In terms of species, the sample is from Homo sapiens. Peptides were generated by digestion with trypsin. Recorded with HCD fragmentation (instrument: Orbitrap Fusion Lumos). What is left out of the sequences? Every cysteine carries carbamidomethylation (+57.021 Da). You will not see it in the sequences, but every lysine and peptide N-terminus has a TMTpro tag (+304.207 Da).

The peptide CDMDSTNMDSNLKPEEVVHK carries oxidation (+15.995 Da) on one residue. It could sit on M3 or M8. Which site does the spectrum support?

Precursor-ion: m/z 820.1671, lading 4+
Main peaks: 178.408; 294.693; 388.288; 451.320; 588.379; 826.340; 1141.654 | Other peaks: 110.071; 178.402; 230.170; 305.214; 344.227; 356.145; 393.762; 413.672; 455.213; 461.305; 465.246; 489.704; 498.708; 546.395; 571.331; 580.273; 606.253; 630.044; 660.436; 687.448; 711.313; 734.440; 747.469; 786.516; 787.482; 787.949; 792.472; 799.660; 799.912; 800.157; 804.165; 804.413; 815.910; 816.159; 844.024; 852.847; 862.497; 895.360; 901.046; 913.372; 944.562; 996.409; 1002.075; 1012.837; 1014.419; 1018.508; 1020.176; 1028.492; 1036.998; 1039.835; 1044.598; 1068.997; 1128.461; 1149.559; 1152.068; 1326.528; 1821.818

The modification sits at M8, so the peptide is CDMDSTNM(+15.99)DSNLKPEEVVHK. The observation of b4 at 826.340, b5 at 913.372 and b6 at 1014.419 is consistent with M8 and inconsistent with M3.

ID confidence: firm, 99%
Annotated peaks:
y1 +K 451.320
y2 +H 588.379
y2(2+) 294.693
y3 +V 687.448
y3(2+) 344.227
y4 +V 786.516
y4(2+) 393.762
y6 +EE 1044.598
y7 +P 1141.654
y7(2+) 571.331
y8(2+) +K 787.482
y9(2+) +L 844.024
y10(2+) +N 901.046
y11(2+) +S 944.562
y11(3+) 630.044
y12(2+) +D 1002.075
b1 +C 465.246
b2 +D 580.273
b3 +M 711.313
b4 +D 826.340
b5 +S 913.372
b6 +T 1014.419
b7 +N 1128.461
b13(2+) 1068.997
b5-H2O 895.360
b6-H2O 996.409
b9-CH4SO 1326.528
precursor-CH4SO(4+) 804.165
precursor-NH3(4+) 815.910
internal-PEE 356.145
internal-PEEV 455.213
internal-LK 546.395
internal-NLK 660.436
internal-SNLK 747.469
immonium H 110.071
cleaved tag 305.214
precursor-CH4SO(4+)+i 804.413
precursor-NH3(4+)+i 816.159